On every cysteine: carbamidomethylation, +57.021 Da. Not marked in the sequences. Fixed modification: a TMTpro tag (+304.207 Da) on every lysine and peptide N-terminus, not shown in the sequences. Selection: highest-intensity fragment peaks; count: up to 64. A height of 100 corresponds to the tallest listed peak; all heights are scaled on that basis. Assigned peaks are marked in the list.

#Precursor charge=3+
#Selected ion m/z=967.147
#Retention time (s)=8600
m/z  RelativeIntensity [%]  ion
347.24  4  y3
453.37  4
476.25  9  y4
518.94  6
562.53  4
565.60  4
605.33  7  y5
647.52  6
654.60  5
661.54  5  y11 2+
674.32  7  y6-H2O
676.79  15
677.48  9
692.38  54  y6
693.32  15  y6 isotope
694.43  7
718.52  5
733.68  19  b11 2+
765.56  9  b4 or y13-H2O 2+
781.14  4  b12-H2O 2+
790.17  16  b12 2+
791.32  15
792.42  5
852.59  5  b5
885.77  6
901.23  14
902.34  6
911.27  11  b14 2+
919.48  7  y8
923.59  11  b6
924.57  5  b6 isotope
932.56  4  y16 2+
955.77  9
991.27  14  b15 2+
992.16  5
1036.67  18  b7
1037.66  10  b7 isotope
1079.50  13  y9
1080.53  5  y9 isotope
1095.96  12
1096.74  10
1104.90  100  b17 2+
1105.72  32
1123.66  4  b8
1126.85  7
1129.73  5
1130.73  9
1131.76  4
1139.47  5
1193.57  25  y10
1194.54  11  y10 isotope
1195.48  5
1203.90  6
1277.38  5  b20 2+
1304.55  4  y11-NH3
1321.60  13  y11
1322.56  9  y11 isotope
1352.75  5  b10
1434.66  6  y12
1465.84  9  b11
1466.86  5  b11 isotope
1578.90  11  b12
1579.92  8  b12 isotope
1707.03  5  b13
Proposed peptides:
  ELFASALSNDLLQNCQVSEEDGR (99%)
Chemical formula: C115[13C]7H196N32[15N]2O45S
Matched intensity: 68%
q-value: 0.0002
From protein: Pericentriolar material 1 protein (PCM1, Q15154)
Location: 173-195
Neutral mass: 2898.419 Da
Residues the ladder does not order: E1-S5, N9-D10, Q16-V17, D21-R23

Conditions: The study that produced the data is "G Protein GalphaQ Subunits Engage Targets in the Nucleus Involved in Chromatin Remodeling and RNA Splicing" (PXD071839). In terms of species, the sample is from Homo sapiens. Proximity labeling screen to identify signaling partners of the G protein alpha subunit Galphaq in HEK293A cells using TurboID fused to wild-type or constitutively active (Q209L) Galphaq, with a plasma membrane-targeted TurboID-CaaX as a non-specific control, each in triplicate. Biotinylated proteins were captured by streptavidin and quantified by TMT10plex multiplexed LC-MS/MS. Biotin labeling (500 µM, 1 h), streptavidin pulldown, on-bead trypsin digestion, TMT10plex labeling, high-pH reversed-phase fractionation into 8 fractions; nano-LC C18 on Orbitrap Fusion with multinotch SPS-MS3; Proteome Discoverer 2.4. The proteins had been digested by trypsin. Acquired on Orbitrap Fusion with CID. Fragment tolerance: 0.5 m/z.